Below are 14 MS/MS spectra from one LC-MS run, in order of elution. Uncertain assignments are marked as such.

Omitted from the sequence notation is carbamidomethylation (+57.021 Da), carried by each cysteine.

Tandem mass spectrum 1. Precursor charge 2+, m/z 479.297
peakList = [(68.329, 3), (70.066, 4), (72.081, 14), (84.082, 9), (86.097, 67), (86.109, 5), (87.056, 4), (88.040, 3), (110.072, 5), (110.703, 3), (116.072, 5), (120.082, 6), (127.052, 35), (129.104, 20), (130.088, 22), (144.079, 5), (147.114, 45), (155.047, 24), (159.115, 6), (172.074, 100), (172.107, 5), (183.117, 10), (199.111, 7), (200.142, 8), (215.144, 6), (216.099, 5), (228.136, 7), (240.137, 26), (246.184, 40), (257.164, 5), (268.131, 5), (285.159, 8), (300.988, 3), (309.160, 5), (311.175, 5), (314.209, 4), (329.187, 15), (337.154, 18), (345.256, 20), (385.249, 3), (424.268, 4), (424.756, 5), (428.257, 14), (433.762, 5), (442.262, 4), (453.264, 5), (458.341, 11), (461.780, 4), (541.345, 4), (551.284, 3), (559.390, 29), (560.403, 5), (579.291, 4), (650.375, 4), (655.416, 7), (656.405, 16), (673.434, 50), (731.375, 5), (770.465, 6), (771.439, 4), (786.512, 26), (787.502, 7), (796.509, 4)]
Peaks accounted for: 147.114 = y(1) +K, 246.184 = y(2) +V, 345.256 = y(3) +V, 458.341 = y(4) +L, 559.390 = y(5) +T, 673.434 = y(6) +N, 786.512 = y(7) +L, 172.074 = b(2) +GN, 285.159 = b(3) +L, 129.104 = y(1)-H2O, 130.088 = y(1)-NH3, 655.416 = y(6)-H2O, 656.405 = y(6)-NH3, 385.249 = y(7)-NH3++, 442.262 = y(8)-NH3++, 155.047 = b(2)-NH3, 268.131 = b(3)-NH3, 144.079 = a(2), 257.164 = a(3), 200.142 = NL-CO internal, 215.144 = TL internal, 216.099 = NT internal, 228.136 = NL internal, 311.175 = LNT-H2O internal, 314.209 = TLV internal, 329.187 = LNT internal, 428.257 = NTLV internal, 72.081 = imm. V, 84.082 = imm. K-NH3, 86.097 = imm. L/I, 87.056 = imm. N
Peptide call: GNLNTLVVK, very strong, 99%
Mods: none
Intensity explained: 73%
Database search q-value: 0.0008
Cleavage: one end was not made by the enzyme
Stretches of unproven order: G1-N2

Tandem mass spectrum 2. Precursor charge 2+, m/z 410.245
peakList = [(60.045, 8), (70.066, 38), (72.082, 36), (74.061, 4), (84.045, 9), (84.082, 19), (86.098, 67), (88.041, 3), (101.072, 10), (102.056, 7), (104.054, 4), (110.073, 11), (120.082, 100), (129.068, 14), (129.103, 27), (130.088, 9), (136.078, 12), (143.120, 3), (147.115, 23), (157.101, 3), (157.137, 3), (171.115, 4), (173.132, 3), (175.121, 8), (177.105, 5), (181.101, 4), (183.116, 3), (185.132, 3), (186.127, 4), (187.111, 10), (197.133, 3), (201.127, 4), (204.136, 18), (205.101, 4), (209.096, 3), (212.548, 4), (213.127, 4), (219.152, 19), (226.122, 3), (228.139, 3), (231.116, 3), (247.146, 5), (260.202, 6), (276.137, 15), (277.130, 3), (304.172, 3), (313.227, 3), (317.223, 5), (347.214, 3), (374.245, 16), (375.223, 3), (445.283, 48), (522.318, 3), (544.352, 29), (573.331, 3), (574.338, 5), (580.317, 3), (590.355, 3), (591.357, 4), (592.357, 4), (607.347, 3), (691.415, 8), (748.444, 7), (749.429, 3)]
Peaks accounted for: 147.115 = y(1) +K, 204.136 = y(2) +G, 317.223 = y(3) +L, 374.245 = y(4) +G, 445.283 = y(5) +A, 544.352 = y(6) +V, 691.415 = y(7) +F, 748.444 = y(8) +G, 129.068 = b(2) +AG, 276.137 = b(3) +F, 129.103 = y(1)-H2O, 130.088 = y(1)-NH3, 186.127 = y(2)-H2O, 187.111 = y(2)-NH3, 101.072 = a(2), 143.120 = VA-CO internal, 171.115 = VA internal, 177.105 = GF-CO internal, 205.101 = GF internal, 219.152 = FV-CO internal, 228.139 = VAG internal, 247.146 = FV internal, 304.172 = GFV internal, 72.082 = imm. V, 84.082 = imm. K-NH3, 86.098 = imm. L/I, 120.082 = imm. F
Peptide call: AGFVAGLGK, very strong, 99%
Mods: none
Intensity explained: 73%
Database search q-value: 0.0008
Cleavage: one end was not made by the enzyme
Stretches of unproven order: none

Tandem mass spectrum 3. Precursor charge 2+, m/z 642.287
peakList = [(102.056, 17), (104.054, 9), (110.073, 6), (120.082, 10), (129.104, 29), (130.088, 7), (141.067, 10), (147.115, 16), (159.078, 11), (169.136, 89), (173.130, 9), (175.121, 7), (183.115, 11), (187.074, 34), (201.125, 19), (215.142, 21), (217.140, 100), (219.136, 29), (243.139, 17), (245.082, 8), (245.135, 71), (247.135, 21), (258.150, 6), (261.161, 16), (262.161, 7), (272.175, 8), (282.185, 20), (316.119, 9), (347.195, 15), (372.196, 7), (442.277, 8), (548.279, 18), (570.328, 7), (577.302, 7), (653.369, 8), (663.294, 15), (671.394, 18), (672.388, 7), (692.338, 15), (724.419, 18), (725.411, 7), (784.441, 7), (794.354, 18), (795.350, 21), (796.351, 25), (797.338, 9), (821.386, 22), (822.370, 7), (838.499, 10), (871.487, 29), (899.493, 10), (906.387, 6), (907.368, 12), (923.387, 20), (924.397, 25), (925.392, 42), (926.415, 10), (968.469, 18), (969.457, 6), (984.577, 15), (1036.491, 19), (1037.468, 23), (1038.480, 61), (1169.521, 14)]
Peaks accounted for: 147.115 = y(1) +K, 347.195 = y(3) +AE, 577.302 = y(5) +MV, 692.338 = y(6) +D, 821.386 = y(7) +E, 968.469 = y(8) +F, 187.074 = b(2) +AD, 316.119 = b(3) +E, 129.104 = y(1)-H2O, 130.088 = y(1)-NH3, 258.150 = y(2)-H2O, 159.078 = a(2), 102.056 = imm. E, 104.054 = imm. M, 120.082 = imm. F
Peptide call: ADEFEDMVAEK, strong, 90%
Mods: none
Intensity explained: 19%
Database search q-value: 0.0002
Cleavage: one end was not made by the enzyme
Stretches of unproven order: A1-D2, M7-V8, A9-E10

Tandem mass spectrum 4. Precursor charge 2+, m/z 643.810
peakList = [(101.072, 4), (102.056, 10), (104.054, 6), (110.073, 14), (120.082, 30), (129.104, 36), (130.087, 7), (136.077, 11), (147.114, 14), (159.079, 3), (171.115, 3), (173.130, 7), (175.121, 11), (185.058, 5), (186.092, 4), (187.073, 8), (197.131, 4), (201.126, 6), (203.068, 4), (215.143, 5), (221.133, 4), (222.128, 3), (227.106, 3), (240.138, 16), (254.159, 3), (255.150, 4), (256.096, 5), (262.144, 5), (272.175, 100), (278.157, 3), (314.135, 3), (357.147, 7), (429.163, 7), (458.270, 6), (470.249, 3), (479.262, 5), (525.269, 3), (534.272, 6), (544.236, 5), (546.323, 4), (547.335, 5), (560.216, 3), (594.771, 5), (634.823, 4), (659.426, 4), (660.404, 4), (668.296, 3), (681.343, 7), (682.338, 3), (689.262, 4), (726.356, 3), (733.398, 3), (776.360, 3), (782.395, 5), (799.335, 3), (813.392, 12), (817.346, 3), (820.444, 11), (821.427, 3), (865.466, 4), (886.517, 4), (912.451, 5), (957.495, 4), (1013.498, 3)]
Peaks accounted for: 147.114 = y(1) +K, 278.157 = y(2) +M, 726.356 = y(6), 813.392 = y(7) +S, 912.451 = y(8) +V, 1013.498 = y(9) +T, 203.068 = b(2) +DS, 129.104 = y(1)-H2O, 130.087 = y(1)-NH3, 534.272 = y(10)-NH3++, 185.058 = b(2)-H2O, 256.096 = b(3)-H2O, 357.147 = b(4)-H2O, 104.054 = imm. M, 136.077 = imm. Y
Peptide call: DSATVSGYDIMK, very strong, 99%
Mods: none
Intensity explained: 26%
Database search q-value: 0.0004
Cleavage: one end was not made by the enzyme
Stretches of unproven order: D1-S2, G7-I10

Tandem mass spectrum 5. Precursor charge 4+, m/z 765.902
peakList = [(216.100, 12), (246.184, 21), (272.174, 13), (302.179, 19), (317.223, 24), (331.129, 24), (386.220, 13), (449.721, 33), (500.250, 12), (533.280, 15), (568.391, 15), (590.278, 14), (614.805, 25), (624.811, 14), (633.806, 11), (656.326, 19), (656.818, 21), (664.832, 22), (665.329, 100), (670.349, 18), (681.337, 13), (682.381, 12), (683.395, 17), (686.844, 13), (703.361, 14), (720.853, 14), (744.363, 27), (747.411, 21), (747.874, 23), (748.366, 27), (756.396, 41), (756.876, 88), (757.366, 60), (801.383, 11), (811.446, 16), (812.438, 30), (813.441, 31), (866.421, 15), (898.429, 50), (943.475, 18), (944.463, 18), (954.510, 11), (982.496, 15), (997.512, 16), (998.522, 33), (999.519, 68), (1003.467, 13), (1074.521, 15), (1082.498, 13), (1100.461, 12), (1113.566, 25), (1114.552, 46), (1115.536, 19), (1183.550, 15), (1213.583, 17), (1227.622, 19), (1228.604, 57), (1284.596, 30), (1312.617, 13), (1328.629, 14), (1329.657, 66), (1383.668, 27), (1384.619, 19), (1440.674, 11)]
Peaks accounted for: 744.363 = y(6), 801.383 = y(7) +G, 898.429 = y(8) +P, 449.721 = y(8)++, 500.250 = y(9)++ +T, 1440.674 = y(13), 720.853 = y(13)++, 590.278 = b(5), 703.361 = b(6) +I, 866.421 = b(7) +Y, 633.806 = b(11)++, 1227.622 = b(22)++, 624.811 = b(11)-H2O++, 681.337 = b(12)-H2O++
Peptide call: LSDHHIYLEGTLLKPNMVTPGHACTQK, strong, 90%
Mods: only the fixed ones
Intensity explained: 16%
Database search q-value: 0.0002
Cleavage: one end was not made by the enzyme
Stretches of unproven order: L1-H5, L8-T11, L12-K14, P15-V18, A23-K27

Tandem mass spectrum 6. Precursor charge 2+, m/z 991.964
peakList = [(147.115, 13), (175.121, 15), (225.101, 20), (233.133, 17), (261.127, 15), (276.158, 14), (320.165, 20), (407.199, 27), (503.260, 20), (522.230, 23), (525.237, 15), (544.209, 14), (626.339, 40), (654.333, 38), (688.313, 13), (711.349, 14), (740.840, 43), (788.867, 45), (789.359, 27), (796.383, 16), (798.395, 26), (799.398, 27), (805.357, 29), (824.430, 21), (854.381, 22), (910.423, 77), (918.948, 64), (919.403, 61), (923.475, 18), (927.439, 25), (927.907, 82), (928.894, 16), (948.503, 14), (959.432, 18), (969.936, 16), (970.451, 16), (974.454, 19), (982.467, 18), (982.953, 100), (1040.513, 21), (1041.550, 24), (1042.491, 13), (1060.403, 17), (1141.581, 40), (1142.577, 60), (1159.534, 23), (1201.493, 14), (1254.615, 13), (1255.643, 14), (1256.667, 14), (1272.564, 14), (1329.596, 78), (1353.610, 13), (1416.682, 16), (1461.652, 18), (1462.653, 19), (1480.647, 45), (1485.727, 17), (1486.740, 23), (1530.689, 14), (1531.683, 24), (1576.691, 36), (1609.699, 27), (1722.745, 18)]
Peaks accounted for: none
Peptide call: not identified

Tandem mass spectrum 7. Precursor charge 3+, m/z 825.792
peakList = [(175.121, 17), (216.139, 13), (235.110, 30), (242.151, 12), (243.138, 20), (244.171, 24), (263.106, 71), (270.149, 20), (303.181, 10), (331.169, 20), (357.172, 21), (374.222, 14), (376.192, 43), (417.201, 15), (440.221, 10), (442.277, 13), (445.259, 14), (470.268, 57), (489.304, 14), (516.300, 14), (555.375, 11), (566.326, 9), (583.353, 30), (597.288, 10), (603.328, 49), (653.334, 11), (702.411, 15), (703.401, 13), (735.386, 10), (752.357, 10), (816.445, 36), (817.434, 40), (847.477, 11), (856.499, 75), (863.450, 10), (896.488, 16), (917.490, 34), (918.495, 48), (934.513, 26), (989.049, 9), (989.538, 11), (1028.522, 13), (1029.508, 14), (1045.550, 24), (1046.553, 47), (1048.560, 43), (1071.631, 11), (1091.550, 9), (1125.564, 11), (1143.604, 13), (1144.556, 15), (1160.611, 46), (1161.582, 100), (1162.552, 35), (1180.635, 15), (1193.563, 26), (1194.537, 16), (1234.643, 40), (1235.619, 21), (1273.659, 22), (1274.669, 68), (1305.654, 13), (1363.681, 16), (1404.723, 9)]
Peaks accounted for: 175.121 = y(1) +R, 856.499 = y(8), 1071.631 = y(10) +SK, 989.049 = y(18)++, 242.151 = b(2) +IQ, 735.386 = b(6), 863.450 = b(7) +Q, 1091.550 = b(9) +ID, 1305.654 = b(11) +VD, 653.334 = b(11)++, 1404.723 = b(12) +V
Peptide call: IQEQHVQIDVDVSKPDLTAALR, strong, 85%
Mods: none
Intensity explained: 12%
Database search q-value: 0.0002
Cleavage: one end was not made by the enzyme
Stretches of unproven order: I1-Q2, E3-Q4, H5-V6, I8-D9, V10-D11, S13-K14, P15-L21

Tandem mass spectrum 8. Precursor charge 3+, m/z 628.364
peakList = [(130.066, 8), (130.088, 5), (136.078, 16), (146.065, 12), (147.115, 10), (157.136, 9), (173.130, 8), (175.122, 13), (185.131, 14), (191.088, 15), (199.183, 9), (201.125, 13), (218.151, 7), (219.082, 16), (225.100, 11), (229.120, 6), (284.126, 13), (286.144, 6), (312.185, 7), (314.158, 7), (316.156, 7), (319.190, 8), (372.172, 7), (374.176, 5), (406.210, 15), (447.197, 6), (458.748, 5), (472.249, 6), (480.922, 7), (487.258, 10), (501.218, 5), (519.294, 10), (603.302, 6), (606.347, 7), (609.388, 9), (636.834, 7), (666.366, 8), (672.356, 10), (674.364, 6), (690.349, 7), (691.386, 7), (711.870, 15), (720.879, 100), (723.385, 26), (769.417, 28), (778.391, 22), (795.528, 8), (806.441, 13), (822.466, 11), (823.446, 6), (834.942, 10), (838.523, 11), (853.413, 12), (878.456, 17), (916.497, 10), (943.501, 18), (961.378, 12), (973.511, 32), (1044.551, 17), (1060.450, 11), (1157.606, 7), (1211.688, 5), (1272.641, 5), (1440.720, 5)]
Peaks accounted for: 147.115 = y(1) +K, 838.523 = y(7), 1211.688 = y(10) +PFE, 606.347 = y(10)++, 185.131 = b(2) +IA, 769.417 = b(7), 916.497 = b(8) +F, 130.088 = y(1)-NH3, 157.136 = a(2)
Peptide call: IAILTCPFEPPKPK(carb)TK, very weak, 25%; else IAILTCPFEPPK(carb)PKTK, very weak, 15%
The peaks do not settle the modification site.

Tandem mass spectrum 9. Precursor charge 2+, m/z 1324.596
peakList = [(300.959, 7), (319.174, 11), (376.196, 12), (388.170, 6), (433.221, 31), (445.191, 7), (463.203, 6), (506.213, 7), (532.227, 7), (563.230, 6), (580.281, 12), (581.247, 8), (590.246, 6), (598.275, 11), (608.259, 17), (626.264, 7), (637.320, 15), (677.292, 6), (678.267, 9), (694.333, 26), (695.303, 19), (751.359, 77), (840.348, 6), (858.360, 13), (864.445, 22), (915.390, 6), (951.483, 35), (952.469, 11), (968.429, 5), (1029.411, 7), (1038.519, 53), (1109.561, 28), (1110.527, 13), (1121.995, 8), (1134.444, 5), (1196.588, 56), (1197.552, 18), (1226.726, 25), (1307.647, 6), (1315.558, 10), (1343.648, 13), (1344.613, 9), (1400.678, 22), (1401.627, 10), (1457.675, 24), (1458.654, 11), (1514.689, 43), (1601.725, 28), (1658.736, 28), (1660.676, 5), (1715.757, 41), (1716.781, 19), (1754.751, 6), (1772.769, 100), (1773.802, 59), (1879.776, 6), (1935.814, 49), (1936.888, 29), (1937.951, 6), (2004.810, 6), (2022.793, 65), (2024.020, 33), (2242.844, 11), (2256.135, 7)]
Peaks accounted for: 319.174 = y(3) +GSR, 376.196 = y(4) +G, 433.221 = y(5) +G, 580.281 = y(6) +F, 694.333 = y(8) +GG, 751.359 = y(9) +G, 864.445 = y(10) +L, 951.483 = y(11) +S, 1196.588 = y(14) +SAS, 1343.648 = y(15) +F, 1400.678 = y(16) +G, 1457.675 = y(17) +G, 1514.689 = y(18) +G, 1601.725 = y(19) +S, 1658.736 = y(20) +G, 1715.757 = y(21) +G, 1772.769 = y(22) +G, 968.429 = y(23)++ +Y, 1121.995 = y(26)++ +GYS, 626.264 = b(7), 1134.444 = b(13), 677.292 = y(8)-NH3, 1754.751 = y(22)-H2O, 445.191 = b(6)-H2O, 1029.411 = b(12)-H2O, 1879.776 = b(22)-H2O, 1315.558 = parent-H2O++
Peptide call: GGGSFGYSYGGGSGGGFSASSLGGGFGGGSR, very strong, 99%
Mods: none
Intensity explained: 51%
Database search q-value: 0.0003
Cleavage: one end was not made by the enzyme
Stretches of unproven order: G1-F5, G6-Y7, S18-S20, G29-R31

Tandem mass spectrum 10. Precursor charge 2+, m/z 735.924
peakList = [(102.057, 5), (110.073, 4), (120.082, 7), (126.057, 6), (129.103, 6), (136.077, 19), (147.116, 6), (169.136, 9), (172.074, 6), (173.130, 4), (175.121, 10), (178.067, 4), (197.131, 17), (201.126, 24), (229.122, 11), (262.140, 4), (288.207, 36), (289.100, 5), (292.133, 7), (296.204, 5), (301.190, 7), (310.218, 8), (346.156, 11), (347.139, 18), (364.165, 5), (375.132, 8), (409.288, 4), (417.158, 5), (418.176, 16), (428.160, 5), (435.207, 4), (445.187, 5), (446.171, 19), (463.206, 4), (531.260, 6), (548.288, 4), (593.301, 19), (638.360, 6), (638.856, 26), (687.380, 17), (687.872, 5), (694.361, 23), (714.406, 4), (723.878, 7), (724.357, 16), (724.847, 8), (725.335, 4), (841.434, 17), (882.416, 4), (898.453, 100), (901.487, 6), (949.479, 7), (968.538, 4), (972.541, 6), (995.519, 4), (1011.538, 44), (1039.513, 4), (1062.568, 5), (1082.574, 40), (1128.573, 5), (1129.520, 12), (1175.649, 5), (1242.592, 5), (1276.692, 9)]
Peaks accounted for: 147.116 = y(1) +K, 262.140 = y(2) +D, 593.301 = y(5) +PAY, 949.479 = y(9), 1062.568 = y(10) +L, 1175.649 = y(11) +L, 197.131 = b(2) +VP, 296.204 = b(3) +V, 409.288 = b(4) +L, 129.103 = y(1)-H2O, 169.136 = a(2), 136.077 = imm. Y
Peptide call: VPVLLDAAVPAYDK, strong, 85%
Mods: none
Intensity explained: 14%
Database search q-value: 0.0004
Cleavage: one end was not made by the enzyme
Stretches of unproven order: V1-P2, D6-V9, P10-Y12

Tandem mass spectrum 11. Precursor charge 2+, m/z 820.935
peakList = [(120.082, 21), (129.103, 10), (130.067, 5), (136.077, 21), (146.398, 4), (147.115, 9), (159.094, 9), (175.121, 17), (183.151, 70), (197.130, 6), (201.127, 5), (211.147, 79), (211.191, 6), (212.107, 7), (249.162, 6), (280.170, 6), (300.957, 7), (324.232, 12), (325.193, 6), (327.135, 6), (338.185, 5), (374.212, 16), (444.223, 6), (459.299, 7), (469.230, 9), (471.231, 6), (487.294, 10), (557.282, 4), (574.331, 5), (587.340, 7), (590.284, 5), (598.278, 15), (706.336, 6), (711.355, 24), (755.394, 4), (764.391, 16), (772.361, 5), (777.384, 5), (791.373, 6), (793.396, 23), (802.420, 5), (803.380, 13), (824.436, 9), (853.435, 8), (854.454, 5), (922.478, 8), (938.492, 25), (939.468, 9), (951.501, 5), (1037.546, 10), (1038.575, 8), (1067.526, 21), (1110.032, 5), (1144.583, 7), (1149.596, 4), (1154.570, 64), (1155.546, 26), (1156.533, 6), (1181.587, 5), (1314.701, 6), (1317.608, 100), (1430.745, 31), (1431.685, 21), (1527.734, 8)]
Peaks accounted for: 175.121 = y(1) +R, 338.185 = y(2) +Y, 469.230 = y(3) +M, 598.278 = y(4) +E, 711.355 = y(5) +I, 824.436 = y(6) +I, 938.492 = y(7) +N, 1067.526 = y(8) +E, 1154.570 = y(9) +S, 1317.608 = y(10) +Y, 1527.734 = y(12) +PI, 764.391 = y(12)++, 211.147 = b(2) +LP, 324.232 = b(3) +I, 487.294 = b(4) +Y, 574.331 = b(5) +S, 755.394 = y(12)-H2O++, 183.151 = a(2), 459.299 = a(4), 374.212 = PIY internal, 590.284 = PIYSE internal, 136.077 = imm. Y
Peptide call: LPIYSENIIEMYR, very strong, 99%
Mods: none
Intensity explained: 60%
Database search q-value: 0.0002
Cleavage: one end was not made by the enzyme
Stretches of unproven order: none

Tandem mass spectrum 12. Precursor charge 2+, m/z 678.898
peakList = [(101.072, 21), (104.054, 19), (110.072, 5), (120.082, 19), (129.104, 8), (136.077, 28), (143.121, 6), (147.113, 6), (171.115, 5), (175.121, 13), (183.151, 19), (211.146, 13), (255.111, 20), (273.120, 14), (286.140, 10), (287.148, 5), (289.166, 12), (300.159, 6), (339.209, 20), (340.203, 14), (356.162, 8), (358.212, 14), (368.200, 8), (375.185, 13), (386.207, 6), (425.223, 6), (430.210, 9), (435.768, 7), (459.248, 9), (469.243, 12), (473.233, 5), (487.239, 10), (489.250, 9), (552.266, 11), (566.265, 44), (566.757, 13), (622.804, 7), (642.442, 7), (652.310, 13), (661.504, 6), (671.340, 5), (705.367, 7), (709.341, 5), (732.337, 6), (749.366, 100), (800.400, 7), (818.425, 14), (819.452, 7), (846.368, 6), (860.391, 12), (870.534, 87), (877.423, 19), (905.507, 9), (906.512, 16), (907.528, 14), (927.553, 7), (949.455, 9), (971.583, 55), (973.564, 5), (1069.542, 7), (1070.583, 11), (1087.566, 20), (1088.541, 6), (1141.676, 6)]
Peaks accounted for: 175.121 = y(1) +R, 642.442 = y(5), 870.534 = y(7) +PM, 435.768 = y(7)++, 971.583 = y(8) +T, 1141.676 = y(10) +GI, 273.120 = b(4), 386.207 = b(5) +I, 255.111 = b(4)-H2O, 368.200 = b(5)-H2O, 469.243 = b(6)-H2O, 358.212 = a(5), 101.072 = imm. Q, 104.054 = imm. M
Peptide call: GGTGITPMLQLIR, very strong, 99%
Mods: none
Intensity explained: 31%
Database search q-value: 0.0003
Cleavage: one end was not made by the enzyme
Stretches of unproven order: G1-T3, P7-M8, L9-I12

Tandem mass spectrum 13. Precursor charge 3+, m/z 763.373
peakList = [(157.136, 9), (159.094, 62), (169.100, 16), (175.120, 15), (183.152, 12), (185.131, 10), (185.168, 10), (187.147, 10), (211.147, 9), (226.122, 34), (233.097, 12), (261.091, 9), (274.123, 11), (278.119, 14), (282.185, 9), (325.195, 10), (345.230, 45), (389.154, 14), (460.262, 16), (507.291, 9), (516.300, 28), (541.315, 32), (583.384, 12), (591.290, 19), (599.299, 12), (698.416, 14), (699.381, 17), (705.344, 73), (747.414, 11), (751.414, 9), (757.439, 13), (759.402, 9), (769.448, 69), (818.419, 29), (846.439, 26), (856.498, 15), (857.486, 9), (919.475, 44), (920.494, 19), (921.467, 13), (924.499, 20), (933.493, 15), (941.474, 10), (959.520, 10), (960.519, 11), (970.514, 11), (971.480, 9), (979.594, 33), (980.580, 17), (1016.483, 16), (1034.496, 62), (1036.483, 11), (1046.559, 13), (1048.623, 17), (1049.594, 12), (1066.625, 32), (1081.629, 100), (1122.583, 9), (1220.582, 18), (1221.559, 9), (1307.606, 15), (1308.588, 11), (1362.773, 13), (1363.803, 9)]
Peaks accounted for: 747.414 = y(6), 933.493 = y(7) +W, 941.474 = y(15)++, 278.119 = b(2) +YN, 846.439 = y(13)-H2O++, 261.091 = b(2)-NH3, 389.154 = b(3)-H2O, 159.094 = imm. W
Peptide call: YNEGDYYHTVLWMEQVLK, moderate, 75%

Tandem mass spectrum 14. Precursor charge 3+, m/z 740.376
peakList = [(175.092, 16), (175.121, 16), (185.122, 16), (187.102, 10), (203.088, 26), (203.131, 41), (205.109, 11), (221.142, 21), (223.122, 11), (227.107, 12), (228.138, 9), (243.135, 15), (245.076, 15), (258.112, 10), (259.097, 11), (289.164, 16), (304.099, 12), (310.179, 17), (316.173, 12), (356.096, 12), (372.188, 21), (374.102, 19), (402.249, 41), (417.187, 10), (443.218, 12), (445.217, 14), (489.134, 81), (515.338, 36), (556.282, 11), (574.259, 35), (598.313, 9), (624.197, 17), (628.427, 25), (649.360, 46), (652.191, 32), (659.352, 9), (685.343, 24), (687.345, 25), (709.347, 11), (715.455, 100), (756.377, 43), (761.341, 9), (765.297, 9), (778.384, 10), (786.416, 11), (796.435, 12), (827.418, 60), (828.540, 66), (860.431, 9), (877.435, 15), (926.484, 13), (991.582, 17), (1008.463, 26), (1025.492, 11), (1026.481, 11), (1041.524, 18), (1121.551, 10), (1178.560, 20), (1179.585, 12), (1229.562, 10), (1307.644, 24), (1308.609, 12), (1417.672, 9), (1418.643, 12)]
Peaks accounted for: 175.121 = y(1) +R, 598.313 = y(4) +EFF, 685.343 = y(5) +S, 756.377 = y(6) +A, 827.418 = y(7) +A, 926.484 = y(8) +V, 1041.524 = y(9) +D, 1229.562 = y(11) +GM, 778.384 = b(7), 860.431 = b(8)-NH3
Peptide call: AGYTDK(carb)VVIGMDVAASEFFR, very weak, 30%; else (carb)-AGYTDKVVIGMDVAASEFFR, very weak, 5%
The peaks do not settle the modification site.

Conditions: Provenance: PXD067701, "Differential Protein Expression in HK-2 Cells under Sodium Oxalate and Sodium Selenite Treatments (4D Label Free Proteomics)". The material is from Homo sapiens. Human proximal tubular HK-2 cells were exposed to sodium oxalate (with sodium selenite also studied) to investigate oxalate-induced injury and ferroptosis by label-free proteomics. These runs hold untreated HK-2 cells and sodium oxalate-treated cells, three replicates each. Experimental condition: strain: HK-2; material: cells; treatment: sodium oxalate. enzyme=trypsin. Data were collected with HCD fragmentation on Q Exactive.